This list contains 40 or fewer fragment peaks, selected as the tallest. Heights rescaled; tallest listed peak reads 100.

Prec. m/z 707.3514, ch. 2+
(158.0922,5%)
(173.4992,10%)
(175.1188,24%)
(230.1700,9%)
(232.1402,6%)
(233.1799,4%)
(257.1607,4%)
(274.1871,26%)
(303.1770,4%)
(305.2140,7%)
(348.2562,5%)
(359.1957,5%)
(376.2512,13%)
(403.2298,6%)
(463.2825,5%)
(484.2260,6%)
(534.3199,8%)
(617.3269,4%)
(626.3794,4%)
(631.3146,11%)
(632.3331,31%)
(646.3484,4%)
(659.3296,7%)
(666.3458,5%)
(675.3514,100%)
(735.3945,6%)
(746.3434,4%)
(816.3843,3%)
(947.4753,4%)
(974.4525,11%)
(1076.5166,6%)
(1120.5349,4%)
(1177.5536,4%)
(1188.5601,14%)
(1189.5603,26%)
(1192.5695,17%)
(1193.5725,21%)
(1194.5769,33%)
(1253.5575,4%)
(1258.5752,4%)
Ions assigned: y1 (175.1188); y2 (274.1871); y3 (403.2298); b1 (376.2512); b2 (463.2825); b3 (534.3199); b6 (735.3945); y1-NH3 (158.0922); y2-NH3 (257.1607); y8-CH4SO (816.3843); y10-CH4SO (974.4525); b8-CH4SO (947.4753); b9-CH4SO (1076.5166); a1 (348.2562); precursor-CH4SO++ (675.3514); intact tag (305.2140)
Match: [TMTpro]-ASAGSGM[Oxidation]EEVR
Match confidence: 99%
Modifications: a TMTpro tag on the N-terminus and oxidation on M7 | Formula: C50[13C]7H97N15[15N]2O22S | Theoretical neutral mass: 1412.6890 Da | Precursor mass error: -0.6 ppm | Matched intensity: 49% | Cleavages seen: 7 of 10 | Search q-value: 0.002 | Taxon: Rattus norvegicus | Precursor neutral mass: 1412.688 Da

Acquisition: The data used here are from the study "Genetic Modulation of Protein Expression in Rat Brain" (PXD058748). The sample under study is from Rattus norvegicus. Proteins were digested with trypsin. Instrument = Orbitrap Fusion; fragmentation = HCD.